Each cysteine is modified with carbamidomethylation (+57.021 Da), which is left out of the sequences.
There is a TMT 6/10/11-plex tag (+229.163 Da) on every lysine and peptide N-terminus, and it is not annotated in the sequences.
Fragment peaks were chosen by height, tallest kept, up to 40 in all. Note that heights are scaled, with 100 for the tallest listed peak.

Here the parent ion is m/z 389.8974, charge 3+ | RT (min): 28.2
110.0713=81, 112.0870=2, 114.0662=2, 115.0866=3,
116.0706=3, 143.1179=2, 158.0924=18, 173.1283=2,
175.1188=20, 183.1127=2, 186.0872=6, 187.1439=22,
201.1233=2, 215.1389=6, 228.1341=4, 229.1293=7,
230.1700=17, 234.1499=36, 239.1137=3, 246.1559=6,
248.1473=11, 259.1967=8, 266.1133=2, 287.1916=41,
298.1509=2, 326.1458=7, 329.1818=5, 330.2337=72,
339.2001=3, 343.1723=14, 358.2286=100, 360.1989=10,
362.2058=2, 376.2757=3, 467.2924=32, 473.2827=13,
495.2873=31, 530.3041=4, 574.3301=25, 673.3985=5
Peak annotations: y1 (175.1188) | y2 (246.1559) | y3 (360.1989) | y4 (473.2827) | y5 (574.3301) | y6 (673.3985) | b1 (287.1916) | b2 (358.2286) | b3 (495.2873) | b3++ (248.1473) | y1-NH3 (158.0924) | y2-NH3 (229.1293) | y3-NH3 (343.1723) | b5-H2O++ (339.2001) | a1 (259.1967) | a2 (330.2337) | a3 (467.2924) | int VT-CO (173.1283) | int VT-H2O (183.1127) | int NA (186.0872) | int TI-CO (187.1439) | int VT (201.1233) | int TI (215.1389) | int IN (228.1341) | int TIN (329.1818) | immonium H (110.0713) | immonium R-NH3 (112.0870) | whole tag (230.1700)
Matches:
1. GAHVTINAR (0.99)
Molecular formula: C47[13C]4H87N16[15N]O14
Calculated mass: 1166.6723 Da
Precursor mass error: -1.6 ppm
Protein's organism: Mus musculus

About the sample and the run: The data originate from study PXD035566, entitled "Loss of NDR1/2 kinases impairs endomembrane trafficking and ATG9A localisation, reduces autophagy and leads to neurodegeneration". Sample: Mus musculus. The sample: strain: C57BL/6J background; material: hippocampus; time: postnatal day 20; extract: total proteome (phospho-enrichment flow-through), high-pH reversed-phase fraction; tmt mix: 5 control and 5 Ndr1/2 double knockout hippocampi; fraction: high-pH fraction 4. Cleavage enzyme: trypsin. The instrument in this experiment was Orbitrap Eclipse; ions were fragmented by HCD.